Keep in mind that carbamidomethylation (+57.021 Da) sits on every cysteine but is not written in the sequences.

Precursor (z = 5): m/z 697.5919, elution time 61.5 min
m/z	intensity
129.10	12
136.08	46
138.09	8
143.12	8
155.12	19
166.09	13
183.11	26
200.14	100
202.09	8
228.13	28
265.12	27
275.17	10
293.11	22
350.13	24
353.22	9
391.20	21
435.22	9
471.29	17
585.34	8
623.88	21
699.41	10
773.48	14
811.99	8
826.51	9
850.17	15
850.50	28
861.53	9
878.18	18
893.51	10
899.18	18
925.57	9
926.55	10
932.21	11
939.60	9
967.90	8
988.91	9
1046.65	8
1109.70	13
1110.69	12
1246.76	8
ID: NLYEGLVM[Oxidation]TEVQIQKVFTKHGLLKLNPVGAK (almost certain)
Calculated monoisotopic mass: 3482.9323 Da | Source protein: GrpE protein homolog 1, mitochondrial (GRPEL1, Q9HAV7) | Protein positions: 139-169
What each peak is: 129.10 = y(1)-H2O, 136.08 = Imm-Y, 138.09 = y(3)++, 200.14 = a(2), 228.13 = b(2), 265.12 = internal-YE-CO, 275.17 = y(3), 293.11 = internal-YE, 350.13 = internal-YEG, 391.20 = b(3), 471.29 = y(5), 585.34 = y(6), 623.88 = y(12)++, 773.48 = y(21)+++, 811.99 = y(15)++, 826.51 = y(8), 850.17 = y(23)+++, 850.50 = y(23)+++ M+1, 861.53 = y(16)++, 899.18 = y(24)+++, 925.57 = y(17)++, 932.21 = y(25)+++, 939.60 = y(9), 988.91 = y(27)+++, 1109.70 = y(11), 1246.76 = y(12)

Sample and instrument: The sample under study is from Homo sapiens. The protease used was trypsin. Dissociation method: HCD.